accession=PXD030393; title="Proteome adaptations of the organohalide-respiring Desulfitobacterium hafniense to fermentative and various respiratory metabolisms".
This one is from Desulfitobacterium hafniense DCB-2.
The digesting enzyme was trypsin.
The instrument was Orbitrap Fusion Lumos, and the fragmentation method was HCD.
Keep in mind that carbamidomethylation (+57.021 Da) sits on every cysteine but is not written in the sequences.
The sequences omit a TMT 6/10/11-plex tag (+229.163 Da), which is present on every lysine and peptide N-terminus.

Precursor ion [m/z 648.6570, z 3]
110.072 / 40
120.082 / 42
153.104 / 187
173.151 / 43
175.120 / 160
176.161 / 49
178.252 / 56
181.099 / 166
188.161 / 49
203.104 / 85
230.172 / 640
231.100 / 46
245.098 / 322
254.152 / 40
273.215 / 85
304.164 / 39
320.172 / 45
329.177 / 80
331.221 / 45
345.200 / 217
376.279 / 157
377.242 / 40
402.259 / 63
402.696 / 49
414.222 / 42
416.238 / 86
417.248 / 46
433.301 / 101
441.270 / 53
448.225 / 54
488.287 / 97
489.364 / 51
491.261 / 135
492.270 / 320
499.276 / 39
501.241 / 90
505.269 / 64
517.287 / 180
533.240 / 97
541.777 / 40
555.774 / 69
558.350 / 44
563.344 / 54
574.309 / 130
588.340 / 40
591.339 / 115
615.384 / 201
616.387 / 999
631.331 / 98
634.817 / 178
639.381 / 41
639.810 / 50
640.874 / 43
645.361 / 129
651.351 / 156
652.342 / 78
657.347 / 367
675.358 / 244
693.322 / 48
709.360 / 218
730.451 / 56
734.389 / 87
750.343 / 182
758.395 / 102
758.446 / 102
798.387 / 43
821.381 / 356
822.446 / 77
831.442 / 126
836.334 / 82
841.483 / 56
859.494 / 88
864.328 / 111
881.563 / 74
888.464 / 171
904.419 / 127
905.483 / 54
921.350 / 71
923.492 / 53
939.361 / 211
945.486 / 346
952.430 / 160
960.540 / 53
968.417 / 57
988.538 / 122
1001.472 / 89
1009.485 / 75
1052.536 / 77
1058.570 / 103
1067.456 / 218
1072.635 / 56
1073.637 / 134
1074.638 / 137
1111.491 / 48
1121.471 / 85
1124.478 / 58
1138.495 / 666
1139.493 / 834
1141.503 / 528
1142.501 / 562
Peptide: TADGTM[Oxidation]LGGPM[Oxidation]YALER
Assignment confidence: 90%
Calculated monoisotopic mass: 1942.9331 Da
Precursor error: +8.2 ppm
Explained intensity: 23%
Cleavages seen: 13 of 15
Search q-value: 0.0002
Protein: Amino acid carrier protein (Dhaf_4884, B8G0E2)
Interpreted peaks: y1 175.120, y2 304.164, y3 417.248, y4 488.287, y5 651.351, y6 798.387, y7^2+ 448.225, y9 1009.485, b1 331.221, b2 402.259, b3 517.287, b4 574.309, b5 675.358, y6-CH4SO 734.389, y7-CH4SO 831.442, y8-CH4SO 888.464, y9-CH4SO 945.486, y10-CH4SO 1058.570, b3-H2O 499.276, b5-H2O 657.347, b6-CH4SO 758.395, tag ion 230.172